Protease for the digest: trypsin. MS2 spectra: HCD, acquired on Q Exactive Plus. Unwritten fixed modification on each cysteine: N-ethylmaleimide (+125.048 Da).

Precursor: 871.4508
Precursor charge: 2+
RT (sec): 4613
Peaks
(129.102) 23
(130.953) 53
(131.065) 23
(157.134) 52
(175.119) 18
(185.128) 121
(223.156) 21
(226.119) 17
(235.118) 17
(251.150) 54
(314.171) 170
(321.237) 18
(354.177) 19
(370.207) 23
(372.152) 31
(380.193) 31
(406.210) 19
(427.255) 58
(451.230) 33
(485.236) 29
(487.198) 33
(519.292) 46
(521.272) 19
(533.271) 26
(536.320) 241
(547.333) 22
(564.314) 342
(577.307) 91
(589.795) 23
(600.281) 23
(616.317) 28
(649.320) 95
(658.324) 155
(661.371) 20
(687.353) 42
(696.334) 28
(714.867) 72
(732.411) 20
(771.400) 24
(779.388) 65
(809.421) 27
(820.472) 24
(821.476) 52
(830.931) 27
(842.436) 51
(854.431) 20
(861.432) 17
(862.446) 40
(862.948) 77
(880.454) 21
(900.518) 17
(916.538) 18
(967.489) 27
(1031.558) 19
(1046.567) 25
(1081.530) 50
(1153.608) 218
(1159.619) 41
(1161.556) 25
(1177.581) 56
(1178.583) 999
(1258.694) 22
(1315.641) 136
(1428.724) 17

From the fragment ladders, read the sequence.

Precursor at m/z 871.4508 and 2+, hence neutral mass 1740.887 Da.

Start at 19.018 (water plus a proton) and follow the y series from the C-terminus:
y ion 370.207: +351.189 = residues left unassigned
y ion 533.271: +163.064 = Y
y ion 696.334: +163.063 = Y
y ion 809.421: +113.087 = L/I
y ion 880.454: +71.033 = A
y ion 967.489: +87.035 = S
y ion 1081.530: +114.041 = N
y ion 1178.583: +97.053 = P
y ion 1315.641: +137.058 = H
y ion 1428.724: +113.083 = L/I
The gap from the last y ion to the whole peptide (MH+) is 313.17, which corresponds to residues left unassigned

b ladder, starting at 1.007 for a proton, read from the N-terminus:
b2 185.128: +184.121 = a gap that fits A + L/I (order open)
b3 314.171: +129.043 = E
b4 427.255: +113.084 = L/I
b5 564.314: +137.059 = H
b6 661.371: +97.057 = P
b8 862.446: +201.075 = a gap that fits N + S (order open)
b10 1046.567: +184.121 = a gap that fits A + L/I (order open)

Reading, N- to C-terminus: [184.121]ELHPNSALYY[351.189] (unresolved stretches are given as masses). Read L as L or I.

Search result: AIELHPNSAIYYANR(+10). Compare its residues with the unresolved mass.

AI accounts for the 184.121 gap (calc. 184.121).
ANR(+10) accounts for the 351.189 gap (calc. 351.189).
The whole peptide comes to 1740.882 Da, against 1740.887 measured.

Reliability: 0.99
Annotated peaks:
m/z 370.21: y3
m/z 533.27: y4
m/z 696.33: y5
m/z 809.42: y6
m/z 880.45: y7
m/z 967.49: y8
m/z 1081.53: y9
m/z 1178.58: y10
m/z 589.80: y10++
m/z 1315.64: y11
m/z 658.32: y11++
m/z 1428.72: y12
m/z 714.87: y12++
m/z 185.13: b2
m/z 314.17: b3
m/z 427.26: b4
m/z 564.31: b5
m/z 661.37: b6
m/z 862.45: b8
m/z 1046.57: b10
m/z 779.39: b14++
m/z 1161.56: y10-NH3
m/z 649.32: y11-H2O++
m/z 157.13: a2
m/z 536.32: a5
m/z 223.16: internal-LH-CO
m/z 235.12: internal-HP
m/z 251.15: internal-LH
m/z 380.19: internal-ELH